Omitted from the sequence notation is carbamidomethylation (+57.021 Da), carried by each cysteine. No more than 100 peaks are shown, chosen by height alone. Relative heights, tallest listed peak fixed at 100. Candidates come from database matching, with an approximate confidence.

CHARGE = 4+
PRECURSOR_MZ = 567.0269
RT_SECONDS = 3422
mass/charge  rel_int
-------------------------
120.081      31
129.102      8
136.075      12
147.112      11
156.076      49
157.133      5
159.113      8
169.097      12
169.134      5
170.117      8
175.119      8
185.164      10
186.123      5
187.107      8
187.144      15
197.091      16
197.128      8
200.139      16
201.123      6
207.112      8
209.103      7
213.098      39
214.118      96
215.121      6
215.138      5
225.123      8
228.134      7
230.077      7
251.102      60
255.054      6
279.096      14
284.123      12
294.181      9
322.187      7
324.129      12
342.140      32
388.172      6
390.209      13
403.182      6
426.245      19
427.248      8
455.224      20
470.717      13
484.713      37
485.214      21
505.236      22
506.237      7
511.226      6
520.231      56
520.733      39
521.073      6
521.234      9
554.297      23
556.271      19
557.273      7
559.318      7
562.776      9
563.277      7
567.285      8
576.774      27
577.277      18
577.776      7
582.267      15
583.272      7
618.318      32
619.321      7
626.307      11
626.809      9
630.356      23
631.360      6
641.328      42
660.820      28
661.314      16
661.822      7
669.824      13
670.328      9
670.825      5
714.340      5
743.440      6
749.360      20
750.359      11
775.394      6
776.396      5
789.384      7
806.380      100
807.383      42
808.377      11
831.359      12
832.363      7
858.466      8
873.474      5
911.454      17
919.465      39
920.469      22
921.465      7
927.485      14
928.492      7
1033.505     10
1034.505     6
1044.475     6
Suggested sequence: FSTHESAAHAIVSVNGTTIEGH (99%)
Modified residues: none | Molecular formula: C97H149N29O34 | Theoretical neutral mass: 2264.0822 Da | Precursor neutral mass: 2264.078 Da | Cleavage: one end was not made by the enzyme
Peak identities: y1 at 156.076, y2 at 213.098, y3 at 342.140, y4 at 455.224, y5 at 556.271, y7 at 714.340, b8 at 831.359, b9(2+) at 484.713, b10(2+) at 520.231, b11(2+) at 576.774, b12(2+) at 626.307, b13(2+) at 669.824, y3-H2O at 324.129, b10-H2O(2+) at 511.226, b13-H2O(2+) at 660.820, a2 at 207.112, HAI internal at 322.187, imm. F at 120.081, b9(2+) iso1 at 485.214, b10(2+) iso1 at 520.733, b10(2+) iso2 at 521.234, y5 iso1 at 557.273, b11(2+) iso1 at 577.277, b11(2+) iso2 at 577.776, b12(2+) iso1 at 626.809, b13(2+) iso1 at 670.328, b13(2+) iso2 at 670.825, b8 iso1 at 832.363

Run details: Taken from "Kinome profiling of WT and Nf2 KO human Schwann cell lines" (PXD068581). Sample origin: Homo sapiens. Conditions of this sample: strain: hTERT ipn02.3 2lambda Schwann cell line; material: cultured Schwann cells; genotype: NF2 knockout; clone: NF2 knockout clone 3; medium: DMEM with 10% fetal bovine serum; extract: multiplexed kinase inhibitor bead (MIB) enrichment. The proteins underwent trypsin digestion. Instrument: Q Exactive HF (fragmentation by HCD).